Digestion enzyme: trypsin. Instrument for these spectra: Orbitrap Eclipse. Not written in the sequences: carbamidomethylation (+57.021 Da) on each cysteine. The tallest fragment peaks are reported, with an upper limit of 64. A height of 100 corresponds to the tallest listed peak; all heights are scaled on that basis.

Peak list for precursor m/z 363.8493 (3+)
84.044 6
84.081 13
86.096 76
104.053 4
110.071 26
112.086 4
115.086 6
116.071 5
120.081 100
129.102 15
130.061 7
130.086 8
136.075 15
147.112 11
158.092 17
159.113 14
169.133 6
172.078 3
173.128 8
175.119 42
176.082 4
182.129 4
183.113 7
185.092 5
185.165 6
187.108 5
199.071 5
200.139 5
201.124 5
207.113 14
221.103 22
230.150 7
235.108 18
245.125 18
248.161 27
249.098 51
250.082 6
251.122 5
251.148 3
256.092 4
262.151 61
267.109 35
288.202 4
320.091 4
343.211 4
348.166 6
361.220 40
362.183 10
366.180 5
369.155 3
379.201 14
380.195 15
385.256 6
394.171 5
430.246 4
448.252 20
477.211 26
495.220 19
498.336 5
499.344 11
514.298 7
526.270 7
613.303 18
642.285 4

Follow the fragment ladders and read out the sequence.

The 3+ precursor ion, m/z 363.8493, has neutral mass 1088.526 Da.

y series, reading in from the C-terminus, initial value water plus a proton (19.018):
y1 175.119: +156.101 = R
y2 262.151: +87.032 = S
y3 361.220: +99.069 = V
y4 448.252: +87.032 = S
Subtracting the last y ion from MH+: 641.28 = a stretch of undetermined residues

b series, N-terminal residue first, counted from a proton (1.007):
b2 267.109: +266.102 = maybe E + H; order not shown
b3 380.195: +113.086 = L/I
b4 495.220: +115.025 = D
b5 642.285: +147.065 = F

These steps get as far as <266.102>LDFSVSR, leaving the gaps open. I and L are not distinguished.

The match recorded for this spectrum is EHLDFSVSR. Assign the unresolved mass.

Gap 266.102 -> EH (266.102)
Calculated mass 1088.525 Da; observed 1088.526 Da.

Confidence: 0.99
What each peak is: immonium F (120.081); immonium L/I (86.096); y2 (262.151); b2-H2O (249.098); y1 (175.119); y3 (361.220); b2 (267.109); immonium H (110.071); b4-H2O (477.211); y4 (448.252); b4 (495.220); y2-NH3 (245.125); FS internal (235.108); y1-NH3 (158.092); b3 (380.195); FS-CO internal (207.113); SV-CO internal (159.113); b3-H2O (362.183); immonium E-H2O (84.044); SV internal (187.108); HLD internal (366.180); b5 (642.285); immonium R-NH3 (112.086); y3-H2O (343.211); y4-H2O (430.246); HL internal (251.148)